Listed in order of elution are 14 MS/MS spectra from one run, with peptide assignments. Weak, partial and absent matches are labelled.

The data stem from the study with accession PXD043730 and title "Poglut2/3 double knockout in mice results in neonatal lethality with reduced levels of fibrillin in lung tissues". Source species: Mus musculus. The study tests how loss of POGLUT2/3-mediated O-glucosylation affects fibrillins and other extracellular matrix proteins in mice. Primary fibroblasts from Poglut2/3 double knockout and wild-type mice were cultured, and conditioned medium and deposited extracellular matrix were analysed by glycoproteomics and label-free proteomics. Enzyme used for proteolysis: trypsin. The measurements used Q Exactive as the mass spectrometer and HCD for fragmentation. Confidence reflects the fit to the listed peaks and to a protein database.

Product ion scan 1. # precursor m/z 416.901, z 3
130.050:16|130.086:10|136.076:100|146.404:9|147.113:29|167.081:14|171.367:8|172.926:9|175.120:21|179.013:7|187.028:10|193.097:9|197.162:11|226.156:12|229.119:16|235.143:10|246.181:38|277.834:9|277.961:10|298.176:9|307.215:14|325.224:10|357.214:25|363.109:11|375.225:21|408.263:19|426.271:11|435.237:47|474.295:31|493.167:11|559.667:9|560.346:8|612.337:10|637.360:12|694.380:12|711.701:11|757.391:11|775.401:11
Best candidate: KPVTEGYVEVK
Confidence: 99%
Not ruled out: none found
Mods: none
Protein match: Lysyl oxidase homolog 2 (Loxl2, P58022)
Location: 202-212
Explained peaks: 130.086 is y1-17, 136.076 is immonium Y, 147.113 is y1, 226.156 is b2, 229.119 is internal VE, 246.181 is y2, 298.176 is internal PVT, 307.215 is b3-18, 325.224 is b3, 357.214 is y3-18, 375.225 is y3, 408.263 is b4-18, 426.271 is b4, 474.295 is y4, 612.337 is b6, 637.360 is y5, 694.380 is y6, 757.391 is b7-18, 775.401 is b7

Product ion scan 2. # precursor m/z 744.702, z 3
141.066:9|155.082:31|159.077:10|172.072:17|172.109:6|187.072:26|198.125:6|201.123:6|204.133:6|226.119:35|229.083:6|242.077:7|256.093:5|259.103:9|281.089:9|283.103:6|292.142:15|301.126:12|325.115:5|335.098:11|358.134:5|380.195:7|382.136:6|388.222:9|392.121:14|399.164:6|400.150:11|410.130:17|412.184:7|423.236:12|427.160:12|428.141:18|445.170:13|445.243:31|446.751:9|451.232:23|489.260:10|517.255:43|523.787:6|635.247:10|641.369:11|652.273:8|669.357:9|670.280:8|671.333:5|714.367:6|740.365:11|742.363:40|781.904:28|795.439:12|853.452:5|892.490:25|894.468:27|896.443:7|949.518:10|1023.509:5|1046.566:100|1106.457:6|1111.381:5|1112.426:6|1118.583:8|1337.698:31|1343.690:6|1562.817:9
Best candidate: GENGSPGAPGAPGHPGPPGPVGPSGK
Confidence: 99%
Not ruled out: none found
Mods: none
Protein match: Collagen alpha-1(III) chain (Col3a1, P08121)
Location: 1034-1059
Explained peaks: 155.082 is internal PG, 159.077 is a2, 172.072 is internal NG, 187.072 is b2, 204.133 is y2, 226.119 is internal PGA, 259.103 is internal NGS, 283.103 is b3-18, 292.142 is internal PGH, 358.134 is b4, 380.195 is internal PGAPG, 388.222 is y4, 427.160 is b5-18, 428.141 is b5-17, 445.170 is b5, 445.243 is y5, 446.751 is y10^2, 451.232 is internal PGAPGA, 517.255 is internal PGAPGH, 523.787 is y12^2, 641.369 is y7, 652.273 is b8-18, 669.357 is y15^2, 670.280 is b8, 781.904 is y18^2, 795.439 is y9, 892.490 is y10, 894.468 is y21^2, 949.518 is y11, 1023.509 is y24^2, 1046.566 is y12, 1337.698 is y15, 1562.817 is y18

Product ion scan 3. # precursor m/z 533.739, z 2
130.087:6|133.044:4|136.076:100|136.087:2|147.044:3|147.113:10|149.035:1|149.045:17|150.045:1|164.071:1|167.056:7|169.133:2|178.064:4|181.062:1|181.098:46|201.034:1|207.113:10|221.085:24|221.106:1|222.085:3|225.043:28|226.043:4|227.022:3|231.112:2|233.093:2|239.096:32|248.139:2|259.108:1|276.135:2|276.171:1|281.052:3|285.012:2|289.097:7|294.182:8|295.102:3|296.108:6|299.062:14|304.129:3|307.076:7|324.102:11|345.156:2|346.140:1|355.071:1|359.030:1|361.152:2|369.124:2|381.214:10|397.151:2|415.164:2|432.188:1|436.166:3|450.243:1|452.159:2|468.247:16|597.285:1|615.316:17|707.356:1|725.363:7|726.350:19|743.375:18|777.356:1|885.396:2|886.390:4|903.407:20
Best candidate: YC[Carbamidomethyl]QFSSFK
Confidence: 99%
Not ruled out: none found
Mods: carbamidomethylation on C2
Protein match: Dickkopf-related protein 3 (Dkk3, Q9QUN9)
Location: 158-165
Explained peaks: 130.087 is y1-17, 133.044 is immonium C(cam), 136.076 is immonium Y, 147.113 is y1, 248.139 is internal QF-28, 276.135 is internal QF, 276.171 is y2-18, 289.097 is internal C[Carbamidomethyl]Q, 294.182 is y2, 296.108 is a2, 324.102 is b2, 381.214 is y3, 436.166 is internal C[Carbamidomethyl]QF, 452.159 is b3, 468.247 is y4, 615.316 is y5, 725.363 is y6-18, 726.350 is y6-17, 743.375 is y6, 885.396 is y7-18, 903.407 is y7

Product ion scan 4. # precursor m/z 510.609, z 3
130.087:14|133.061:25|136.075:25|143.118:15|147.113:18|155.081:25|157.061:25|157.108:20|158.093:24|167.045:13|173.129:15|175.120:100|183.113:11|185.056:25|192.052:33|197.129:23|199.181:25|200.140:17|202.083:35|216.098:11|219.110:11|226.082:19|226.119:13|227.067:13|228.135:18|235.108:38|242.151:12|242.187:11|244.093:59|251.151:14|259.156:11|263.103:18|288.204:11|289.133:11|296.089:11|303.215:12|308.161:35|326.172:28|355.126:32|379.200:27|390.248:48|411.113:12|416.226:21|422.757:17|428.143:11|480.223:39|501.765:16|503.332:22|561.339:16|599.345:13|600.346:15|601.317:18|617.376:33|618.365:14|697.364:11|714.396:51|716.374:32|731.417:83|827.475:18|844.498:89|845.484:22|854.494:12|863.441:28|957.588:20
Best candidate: SNQDQILNNLSKR
Confidence: 99%
Not ruled out: none found
Mods: none
Protein match: Procollagen C-endopeptidase enhancer 1 (Pcolce, Q61398)
Location: 446-458
Explained peaks: 157.108 is y1-18, 158.093 is y1-17, 175.120 is y1, 185.056 is b2-17, 202.083 is b2, 303.215 is y2, 390.248 is y3, 422.757 is y7^2, 428.143 is b4-17, 503.332 is y4, 600.346 is y5-17, 617.376 is y5, 714.396 is y6-17, 731.417 is y6, 827.475 is y7-17, 844.498 is y7, 957.588 is y8

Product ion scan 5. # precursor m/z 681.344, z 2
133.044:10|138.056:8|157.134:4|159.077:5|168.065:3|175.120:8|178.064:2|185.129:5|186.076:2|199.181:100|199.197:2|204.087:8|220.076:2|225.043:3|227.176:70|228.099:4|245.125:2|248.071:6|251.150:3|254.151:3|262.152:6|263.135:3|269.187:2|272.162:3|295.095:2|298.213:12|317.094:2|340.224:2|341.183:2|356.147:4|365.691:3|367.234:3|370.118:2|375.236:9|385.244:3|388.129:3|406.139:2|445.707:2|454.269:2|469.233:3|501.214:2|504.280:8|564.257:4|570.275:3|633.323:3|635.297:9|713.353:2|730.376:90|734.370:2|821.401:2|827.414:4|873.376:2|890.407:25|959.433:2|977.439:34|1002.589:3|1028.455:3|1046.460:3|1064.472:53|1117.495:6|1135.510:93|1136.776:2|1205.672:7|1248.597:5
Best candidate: LLASSC[Carbamidomethyl]PEELSR
Confidence: 99%
Not ruled out: none found
Mods: carbamidomethylation on C6
Protein match: Sushi, von Willebrand factor type A, EGF and pentraxin domain-containing protein 1 (Svep1, A2AVA0)
Location: 1590-1601
Explained peaks: 133.044 is immonium C(cam), 157.134 is internal LA-28, 159.077 is internal AS, 175.120 is y1, 185.129 is internal LA, 199.181 is a2, 220.076 is internal SC[Carbamidomethyl]-28, 227.176 is b2, 245.125 is y2-17, 248.071 is internal SC[Carbamidomethyl], 254.151 is internal LAS-18, 262.152 is y2, 272.162 is internal LAS, 298.213 is b3, 356.147 is internal PEE, 365.691 is y6^2, 367.234 is b4-18, 375.236 is y3, 385.244 is b4, 406.139 is internal ASSC[Carbamidomethyl], 445.707 is y7^2, 454.269 is b5-18, 469.233 is internal PEEL, 504.280 is y4, 633.323 is y5, 713.353 is y6-17, 730.376 is y6, 873.376 is y7-17, 890.407 is y7, 959.433 is y8-18, 977.439 is y8, 1046.460 is y9-18, 1064.472 is y9, 1117.495 is y10-18, 1135.510 is y10, 1248.597 is y11

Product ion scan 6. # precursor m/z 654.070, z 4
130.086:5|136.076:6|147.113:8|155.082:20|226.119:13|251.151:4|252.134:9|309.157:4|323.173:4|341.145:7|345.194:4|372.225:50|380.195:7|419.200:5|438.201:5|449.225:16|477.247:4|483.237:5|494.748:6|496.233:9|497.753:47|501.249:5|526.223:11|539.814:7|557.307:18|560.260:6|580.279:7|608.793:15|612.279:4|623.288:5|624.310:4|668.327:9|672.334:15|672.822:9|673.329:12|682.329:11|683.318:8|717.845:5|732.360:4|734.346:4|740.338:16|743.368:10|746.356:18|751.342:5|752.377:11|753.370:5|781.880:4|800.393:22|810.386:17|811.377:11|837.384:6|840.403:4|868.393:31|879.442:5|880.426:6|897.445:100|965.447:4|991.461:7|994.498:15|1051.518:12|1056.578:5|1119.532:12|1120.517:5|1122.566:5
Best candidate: GAPGDRGEAGPPGPAGFAGPPGADGQPGAK
Confidence: 98%
Not ruled out: none found
Mods: none
Protein match: Collagen alpha-1(I) chain (Col1a1, P11087)
Location: 786-815
Explained peaks: 130.086 is y1-17, 147.113 is y1, 155.082 is internal PG, 226.119 is b3, 252.134 is internal GPP, 309.157 is internal GPPG, 323.173 is internal AGPP, 341.145 is internal APGD, 372.225 is y4, 380.195 is internal PGPAG, 438.201 is internal PPGAD, 449.225 is y10^2, 477.247 is internal PPGPAG, 497.753 is y11^2, 501.249 is internal PAGFAG, 557.307 is y6, 560.260 is b13^2, 608.793 is b14^2, 612.279 is internal PGDRGE, 672.334 is y7, 672.822 is b16^2, 673.329 is b16^2 13C, 740.338 is b8, 743.368 is y8, 746.356 is b17^2, 781.880 is b18^2, 800.393 is y9, 810.386 is b19^2, 811.377 is b9, 840.403 is a10, 868.393 is b10, 879.442 is y10-18, 880.426 is y10-17, 897.445 is y10, 965.447 is b11, 994.498 is y11, 1051.518 is y12, 1119.532 is b13, 1122.566 is y13

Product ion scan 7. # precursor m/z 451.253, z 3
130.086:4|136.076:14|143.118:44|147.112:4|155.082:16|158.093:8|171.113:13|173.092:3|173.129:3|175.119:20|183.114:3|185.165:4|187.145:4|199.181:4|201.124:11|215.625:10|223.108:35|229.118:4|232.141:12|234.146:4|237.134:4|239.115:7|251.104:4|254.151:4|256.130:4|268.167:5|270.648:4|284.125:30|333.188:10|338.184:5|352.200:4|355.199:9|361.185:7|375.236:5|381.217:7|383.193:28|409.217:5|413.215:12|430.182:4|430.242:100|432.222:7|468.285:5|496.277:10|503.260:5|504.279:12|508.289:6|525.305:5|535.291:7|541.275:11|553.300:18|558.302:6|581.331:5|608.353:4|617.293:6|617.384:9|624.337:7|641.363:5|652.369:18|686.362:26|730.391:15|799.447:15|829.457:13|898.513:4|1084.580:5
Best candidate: GIPGEVLGAQPGTR
Confidence: 99%
Not ruled out: none found
Mods: none
Protein match: Collagen alpha-2(IV) chain (Col4a2, P08122)
Location: 766-779
Explained peaks: 143.118 is a2, 155.082 is internal PG, 158.093 is y1-17, 171.113 is b2, 175.119 is y1, 201.124 is internal EV-28, 215.625 is y4^2, 229.118 is internal EV, 256.130 is internal PGT, 268.167 is b3, 270.648 is y5-18^2, 284.125 is internal PGE, 333.188 is y3, 383.193 is internal PGEV, 413.215 is y4-17, 430.242 is y4, 496.277 is internal PGEVL, 525.305 is a6, 535.291 is b6-18, 541.275 is y5-17, 553.300 is b6, 558.302 is y5, 686.362 is y7, 799.447 is y8, 898.513 is y9, 1084.580 is y11

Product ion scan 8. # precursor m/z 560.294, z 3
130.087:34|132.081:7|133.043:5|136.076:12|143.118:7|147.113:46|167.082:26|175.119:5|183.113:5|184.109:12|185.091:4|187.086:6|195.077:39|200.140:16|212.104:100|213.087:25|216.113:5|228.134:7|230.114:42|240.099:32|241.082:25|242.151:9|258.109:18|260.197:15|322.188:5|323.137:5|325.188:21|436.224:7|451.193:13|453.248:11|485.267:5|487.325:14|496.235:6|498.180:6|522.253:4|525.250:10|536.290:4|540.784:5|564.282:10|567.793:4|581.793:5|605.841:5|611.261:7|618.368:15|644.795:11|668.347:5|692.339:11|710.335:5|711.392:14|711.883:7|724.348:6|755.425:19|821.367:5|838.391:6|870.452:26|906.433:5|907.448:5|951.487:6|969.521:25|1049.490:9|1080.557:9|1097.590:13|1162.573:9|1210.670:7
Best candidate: QEPNLQVDHMNLLK
Confidence: 99%
Not ruled out: none found
Mods: none
Protein match: Nucleobindin-1 (Nucb1, Q02819)
Location: 122-135
Explained peaks: 130.087 is y1-17, 147.113 is y1, 184.109 is internal PN-28, 200.140 is internal NL-28, 212.104 is internal PN, 228.134 is internal NL, 230.114 is a2, 240.099 is b2-18, 241.082 is b2-17, 242.151 is internal LQ, 258.109 is b2, 260.197 is y2, 325.188 is internal PNL, 451.193 is b4-18, 453.248 is internal PNLQ, 485.267 is y8^2, 487.325 is y4, 496.235 is internal HMNL, 498.180 is internal DHMN, 522.253 is b9-18^2, 540.784 is y9-17^2, 564.282 is b5-18, 605.841 is y10^2, 618.368 is y5, 644.795 is b11-18^2, 692.339 is b6-18, 711.392 is y12^2, 755.425 is y6, 870.452 is y7, 906.433 is b8-18, 969.521 is y8, 1080.557 is y9-17, 1097.590 is y9, 1210.670 is y10

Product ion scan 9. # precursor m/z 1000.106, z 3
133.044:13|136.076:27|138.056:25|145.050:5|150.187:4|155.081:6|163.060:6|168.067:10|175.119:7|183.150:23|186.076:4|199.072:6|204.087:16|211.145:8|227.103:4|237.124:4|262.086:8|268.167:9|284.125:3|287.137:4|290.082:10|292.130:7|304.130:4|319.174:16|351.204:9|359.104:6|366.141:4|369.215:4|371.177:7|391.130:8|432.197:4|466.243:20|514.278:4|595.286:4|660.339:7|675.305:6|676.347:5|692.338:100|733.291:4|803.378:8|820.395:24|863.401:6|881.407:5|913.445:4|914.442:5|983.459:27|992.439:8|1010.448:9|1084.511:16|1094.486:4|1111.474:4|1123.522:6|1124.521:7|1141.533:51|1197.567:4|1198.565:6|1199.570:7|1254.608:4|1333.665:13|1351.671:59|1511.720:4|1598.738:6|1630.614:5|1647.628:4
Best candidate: QGTYSSSGLETC[Carbamidomethyl]ESC[Carbamidomethyl]PLGTYQPEFGSR
Confidence: 99%
Not ruled out: none found
Mods: carbamidomethylation on C12 and carbamidomethylation on C15
Protein match: Sushi, von Willebrand factor type A, EGF and pentraxin domain-containing protein 1 (Svep1, A2AVA0)
Location: 1057-1083
Explained peaks: 133.044 is immonium C(cam), 136.076 is immonium Y, 175.119 is y1, 183.150 is internal PL-28, 211.145 is internal PL, 227.103 is internal PE, 262.086 is internal TC[Carbamidomethyl], 268.167 is internal PLG, 287.137 is b3, 290.082 is internal C[Carbamidomethyl]E, 292.130 is internal YQ, 319.174 is y3, 369.215 is internal PLGT, 371.177 is internal C[Carbamidomethyl]PL, 391.130 is internal ETC[Carbamidomethyl], 466.243 is y4, 595.286 is y5, 660.339 is internal PLGTYQ, 675.305 is y6-17, 676.347 is y12^2, 692.338 is y6, 803.378 is y7-17, 820.395 is y7, 863.401 is b9-18, 881.407 is b9, 983.459 is y8, 992.439 is b10-18, 1010.448 is b10, 1084.511 is y9, 1123.522 is y10-18, 1124.521 is y10-18 13C, 1141.533 is y10, 1254.608 is y11, 1333.665 is y12-18, 1351.671 is y12, 1598.738 is y14, 1630.614 is b15-17, 1647.628 is b15

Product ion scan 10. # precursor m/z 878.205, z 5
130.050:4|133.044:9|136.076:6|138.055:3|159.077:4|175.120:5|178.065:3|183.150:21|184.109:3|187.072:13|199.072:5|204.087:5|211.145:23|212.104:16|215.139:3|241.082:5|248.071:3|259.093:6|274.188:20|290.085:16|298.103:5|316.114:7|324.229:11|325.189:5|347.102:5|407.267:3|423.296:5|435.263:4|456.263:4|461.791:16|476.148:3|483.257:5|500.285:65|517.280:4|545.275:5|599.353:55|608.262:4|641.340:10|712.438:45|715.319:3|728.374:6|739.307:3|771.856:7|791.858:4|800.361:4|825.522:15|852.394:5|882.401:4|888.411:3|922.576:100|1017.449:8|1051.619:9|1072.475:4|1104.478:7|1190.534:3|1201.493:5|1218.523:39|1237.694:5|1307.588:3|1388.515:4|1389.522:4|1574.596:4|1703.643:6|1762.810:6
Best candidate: VRAEGQSC[Carbamidomethyl]ESNPNLGYPC[Carbamidomethyl]NHVMLSC[Carbamidomethyl]C[Carbamidomethyl]EGEEPLIVPEVR
Confidence: 99%
Not ruled out: none found
Mods: carbamidomethylation on C8, carbamidomethylation on C18, carbamidomethylation on C25 and carbamidomethylation on C26
Protein match: Fibulin-2 (Fbln2, P37889)
Location: 518-555
Explained peaks: 133.044 is immonium C(cam), 136.076 is immonium Y, 159.077 is internal EG-28, 175.120 is y1, 183.150 is internal PL-28, 184.109 is internal NP-28, 187.072 is internal EG, 211.145 is internal PL, 212.104 is internal NP, 241.082 is internal EE-18, 248.071 is internal SC[Carbamidomethyl], 259.093 is internal EE, 274.188 is y2, 298.103 is internal EGE-18, 316.114 is internal EGE, 324.229 is internal PLI, 325.189 is internal PNL, 347.102 is internal C[Carbamidomethyl]EG, 423.296 is internal PLIV, 456.263 is b4, 461.791 is y8^2, 476.148 is internal C[Carbamidomethyl]EGE, 483.257 is y4-17, 500.285 is y4, 545.275 is internal PNLGY, 599.353 is y5, 608.262 is internal PC[Carbamidomethyl]NHV, 641.340 is b6, 712.438 is y6, 715.319 is b13^2, 728.374 is b7, 739.307 is internal PC[Carbamidomethyl]NHVM, 771.856 is b14^2, 791.858 is b15-17^2, 800.361 is b15^2, 825.522 is y7, 888.411 is b8, 922.576 is y8, 1017.449 is b9, 1051.619 is y9, 1104.478 is b10, 1190.534 is a11, 1201.493 is b11-17, 1218.523 is b11, 1237.694 is y11, 1307.588 is b23^2

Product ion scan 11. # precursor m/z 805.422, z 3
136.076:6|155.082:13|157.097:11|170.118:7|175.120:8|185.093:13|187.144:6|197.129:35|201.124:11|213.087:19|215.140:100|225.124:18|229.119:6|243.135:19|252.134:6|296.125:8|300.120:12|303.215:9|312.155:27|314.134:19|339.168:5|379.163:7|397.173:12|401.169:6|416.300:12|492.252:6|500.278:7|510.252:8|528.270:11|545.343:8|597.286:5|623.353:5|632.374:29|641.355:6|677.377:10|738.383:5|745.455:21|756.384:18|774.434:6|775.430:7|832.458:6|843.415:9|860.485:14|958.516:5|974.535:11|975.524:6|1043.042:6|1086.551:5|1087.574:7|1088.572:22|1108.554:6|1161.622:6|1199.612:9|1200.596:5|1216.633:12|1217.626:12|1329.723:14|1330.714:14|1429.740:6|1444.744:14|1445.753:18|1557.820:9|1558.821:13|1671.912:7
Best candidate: EISPDTTLLDLQNNDISELRK
Confidence: 99%
Not ruled out: none found
Mods: none
Protein match: Biglycan (Bgn, P28653)
Location: 88-108
Explained peaks: 157.097 is internal SP-28, 185.093 is internal SP, 201.124 is internal IS, 213.087 is internal PD, 215.140 is a2, 225.124 is b2-18, 229.119 is internal LD, 243.135 is b2, 296.125 is internal PDT-18, 300.120 is internal SPD, 303.215 is y2, 312.155 is b3-18, 314.134 is internal PDT, 401.169 is internal SPDT, 416.300 is y3, 528.270 is internal PDTTL, 545.343 is y4, 632.374 is y5, 641.355 is internal PDTTLL, 745.455 is y6, 860.485 is y7, 974.535 is y8, 1043.042 is y18^2, 1086.551 is y19^2, 1088.572 is y9, 1199.612 is y10-17, 1216.633 is y10, 1217.626 is y10 13C, 1329.723 is y11, 1444.744 is y12, 1445.753 is y12 13C, 1557.820 is y13, 1558.821 is y13 13C

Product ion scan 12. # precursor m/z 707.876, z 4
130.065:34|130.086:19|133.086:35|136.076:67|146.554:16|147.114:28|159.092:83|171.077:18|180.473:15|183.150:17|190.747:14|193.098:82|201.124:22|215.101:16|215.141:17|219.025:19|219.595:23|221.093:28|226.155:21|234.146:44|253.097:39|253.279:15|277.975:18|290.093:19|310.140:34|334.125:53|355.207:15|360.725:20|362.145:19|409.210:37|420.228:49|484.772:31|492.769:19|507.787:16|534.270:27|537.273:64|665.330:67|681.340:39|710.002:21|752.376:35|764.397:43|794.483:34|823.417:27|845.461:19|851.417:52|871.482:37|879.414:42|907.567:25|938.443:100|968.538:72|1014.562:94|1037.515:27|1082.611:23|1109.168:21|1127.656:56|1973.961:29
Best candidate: GYPKPLTSLGLPPDVQQVDAAFNWSK
Confidence: 90%
Not ruled out: none found
Mods: none
Protein match: 72 kDa type IV collagenase (Mmp2, P33434)
Location: 553-578
Explained peaks: 130.086 is y1-17, 136.076 is immonium Y, 147.114 is y1, 159.092 is immonium W, 193.098 is a2, 201.124 is internal SL, 215.141 is internal LT, 221.093 is b2, 226.155 is internal PK, 234.146 is y2, 310.140 is internal PPD, 409.210 is internal PPDV, 420.228 is y3, 507.787 is b10^2, 534.270 is y4, 537.273 is internal PPDVQ, 665.330 is internal PPDVQQ, 681.340 is y5, 752.376 is y6, 823.417 is y7, 851.417 is y15^2, 938.443 is y8, 1014.562 is b10, 1037.515 is y9, 1127.656 is b11

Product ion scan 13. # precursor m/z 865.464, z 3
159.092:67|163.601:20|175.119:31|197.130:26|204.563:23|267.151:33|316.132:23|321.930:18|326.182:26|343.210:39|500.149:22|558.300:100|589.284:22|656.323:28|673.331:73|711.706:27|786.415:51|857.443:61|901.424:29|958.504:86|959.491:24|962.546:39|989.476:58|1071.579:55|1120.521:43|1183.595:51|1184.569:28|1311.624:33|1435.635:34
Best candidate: ALDWEREPSVQLVLTALDGGTPAR
Confidence: 90%
Not ruled out: none found
Mods: none
Protein match: Protocadherin gamma-C3 (Pcdhgc3, Q91XX1)
Location: 201-224
Explained peaks: 159.092 is immonium W, 175.119 is y1, 316.132 is internal WE, 326.182 is y3-17, 343.210 is y3, 558.300 is y6, 656.323 is b11^2, 673.331 is y7, 786.415 is y8, 857.443 is y9, 958.504 is y10, 1071.579 is y11, 1183.595 is b10, 1311.624 is b11

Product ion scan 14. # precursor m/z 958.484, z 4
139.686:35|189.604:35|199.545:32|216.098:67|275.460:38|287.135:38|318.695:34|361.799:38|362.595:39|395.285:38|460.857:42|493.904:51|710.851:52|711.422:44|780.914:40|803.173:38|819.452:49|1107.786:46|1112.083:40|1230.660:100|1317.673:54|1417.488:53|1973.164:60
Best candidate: SQAPEGYFGNIYSTPLALQMLMTSPASGVGLGTAC[Carbamidomethyl]IK
Confidence: 60%
Not ruled out: none found
Explained peaks: 216.098 is b2, 287.135 is b3, 819.452 is y8, 1230.660 is y13, 1317.673 is y14